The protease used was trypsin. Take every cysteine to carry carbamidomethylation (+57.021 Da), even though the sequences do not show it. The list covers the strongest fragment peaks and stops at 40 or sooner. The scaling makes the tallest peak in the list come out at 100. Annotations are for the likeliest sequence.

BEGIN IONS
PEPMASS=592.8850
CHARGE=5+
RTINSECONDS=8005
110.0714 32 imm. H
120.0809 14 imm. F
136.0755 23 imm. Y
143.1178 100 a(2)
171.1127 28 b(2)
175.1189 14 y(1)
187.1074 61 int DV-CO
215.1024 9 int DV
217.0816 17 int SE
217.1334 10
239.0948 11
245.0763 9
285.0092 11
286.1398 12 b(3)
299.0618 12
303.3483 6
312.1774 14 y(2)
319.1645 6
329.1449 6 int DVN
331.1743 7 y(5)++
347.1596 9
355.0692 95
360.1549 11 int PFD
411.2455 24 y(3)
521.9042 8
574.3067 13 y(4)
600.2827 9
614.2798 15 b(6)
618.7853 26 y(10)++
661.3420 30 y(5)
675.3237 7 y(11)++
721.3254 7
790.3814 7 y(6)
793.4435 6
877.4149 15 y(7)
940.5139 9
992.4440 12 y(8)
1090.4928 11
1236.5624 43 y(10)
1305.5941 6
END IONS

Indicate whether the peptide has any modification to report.
No.

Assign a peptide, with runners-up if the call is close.
GLDVNDVTHVFNYHIPFDSESYVHR
Match probability: 99%

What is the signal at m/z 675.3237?
Identity of m/z 675.3237: y(11)++ - the last 11 residues (IPFDSESYVHR), charge 2+.

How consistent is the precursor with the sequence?
The computed m/z is 592.8851; the error is therefore -0.1 ppm.

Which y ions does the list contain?
y1, y2, y3, y4, y5, y6, y7, y8, y10 and y11.